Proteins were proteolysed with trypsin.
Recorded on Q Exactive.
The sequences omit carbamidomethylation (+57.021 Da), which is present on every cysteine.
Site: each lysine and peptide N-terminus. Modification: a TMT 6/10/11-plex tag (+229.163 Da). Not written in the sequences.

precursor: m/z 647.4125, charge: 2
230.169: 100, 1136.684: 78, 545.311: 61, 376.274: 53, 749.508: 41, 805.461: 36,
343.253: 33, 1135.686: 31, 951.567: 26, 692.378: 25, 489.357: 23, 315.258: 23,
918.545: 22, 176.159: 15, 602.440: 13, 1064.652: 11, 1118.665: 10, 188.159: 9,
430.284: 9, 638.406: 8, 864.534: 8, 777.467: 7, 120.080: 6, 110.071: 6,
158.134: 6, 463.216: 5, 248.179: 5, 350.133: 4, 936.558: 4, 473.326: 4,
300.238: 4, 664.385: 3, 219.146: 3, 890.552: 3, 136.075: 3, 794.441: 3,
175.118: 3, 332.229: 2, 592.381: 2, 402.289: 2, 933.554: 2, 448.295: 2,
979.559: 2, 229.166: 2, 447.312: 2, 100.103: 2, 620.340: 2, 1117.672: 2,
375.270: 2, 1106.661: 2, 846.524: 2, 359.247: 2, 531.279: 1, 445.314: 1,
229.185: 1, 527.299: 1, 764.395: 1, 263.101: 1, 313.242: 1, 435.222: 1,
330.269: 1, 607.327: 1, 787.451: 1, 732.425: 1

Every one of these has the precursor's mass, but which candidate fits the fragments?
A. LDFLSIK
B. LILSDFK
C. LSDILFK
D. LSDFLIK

D, that is, LSDFLIK. Matched ions (b and y): 6 for A, 4 for B, 8 for C and 12 for D.

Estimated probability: 85%
Competing matches: ISDFILK - 15%
Fragment annotation for the first candidate: 120.080 (imm(F)); 230.169 (cleaved tag); 263.101 (internal DF); 315.258 (a1); 343.253 (b1); 350.133 (internal SDF); 359.247 (y1-NH3); 376.274 (y1); 402.289 (a2); 430.284 (b2); 463.216 (internal SDFL); 489.357 (y2); 527.299 (b3-H2O); 545.311 (b3); 602.440 (y3); 638.406 (parent-H2O(2+)); 664.385 (a4); 692.378 (b4); 749.508 (y4); 777.467 (a5); 787.451 (b5-H2O); 805.461 (b5); 846.524 (y5-H2O); 864.534 (y5); 890.552 (a6); 918.545 (b6); 933.554 (y6-H2O); 951.567 (y6)